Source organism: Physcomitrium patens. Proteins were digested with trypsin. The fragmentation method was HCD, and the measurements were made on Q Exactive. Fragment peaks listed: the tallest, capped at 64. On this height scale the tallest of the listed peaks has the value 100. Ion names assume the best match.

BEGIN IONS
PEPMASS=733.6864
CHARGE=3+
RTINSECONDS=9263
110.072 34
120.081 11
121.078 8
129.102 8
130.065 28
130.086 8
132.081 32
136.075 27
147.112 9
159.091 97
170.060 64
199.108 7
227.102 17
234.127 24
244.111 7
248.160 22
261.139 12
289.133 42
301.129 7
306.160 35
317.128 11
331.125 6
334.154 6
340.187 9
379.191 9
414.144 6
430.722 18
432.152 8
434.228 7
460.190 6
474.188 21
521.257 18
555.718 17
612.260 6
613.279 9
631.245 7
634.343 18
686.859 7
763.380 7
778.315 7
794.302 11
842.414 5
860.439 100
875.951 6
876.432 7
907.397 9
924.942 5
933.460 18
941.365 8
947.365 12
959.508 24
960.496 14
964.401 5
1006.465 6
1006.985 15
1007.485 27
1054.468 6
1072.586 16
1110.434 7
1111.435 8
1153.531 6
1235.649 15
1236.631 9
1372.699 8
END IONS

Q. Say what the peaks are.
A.
147.112 → y1 +K
248.160 → y2 +T
434.228 → y4 +GE
521.257 → y5 +S
634.343 → y6 +L
763.380 → y7 +E
860.439 → y8 +P
430.722 → y8 2+
959.508 → y9 +V
1072.586 → y10 +I
1235.649 → y11 +Y
1372.699 → y12 +H
686.859 → y12 2+
875.951 → y15 2+ +TNY
933.460 → y16 2+ +D
1006.985 → y17 2+ +F
334.154 → b2 +WF
964.401 → b7
129.102 → y1-H2O
130.086 → y1-NH3
842.414 → y8-H2O
924.942 → y16-NH3 2+
947.365 → b7-NH3
474.188 → b7-NH3 2+
1110.434 → b8-NH3
555.718 → b8-NH3 2+
612.260 → b9-NH3 2+
306.160 → a2
199.108 → int PE-CO
227.102 → int PE
301.129 → int YH
331.125 → int DTN
340.187 → int PEL
613.279 → int PELSGE
110.072 → imm(H)
120.081 → imm(F)
136.075 → imm(Y)
159.091 → imm(W)
1007.485 → y17 2+ isotope
1111.435 → b8-NH3 isotope

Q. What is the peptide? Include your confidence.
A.
1. WFDTNYHYIVPELSGETK: very high

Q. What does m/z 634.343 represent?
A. What appears at m/z 634.343 is y6, namely the last 6 residues (LSGETK), charge 1+.

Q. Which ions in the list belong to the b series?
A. b2 and b7.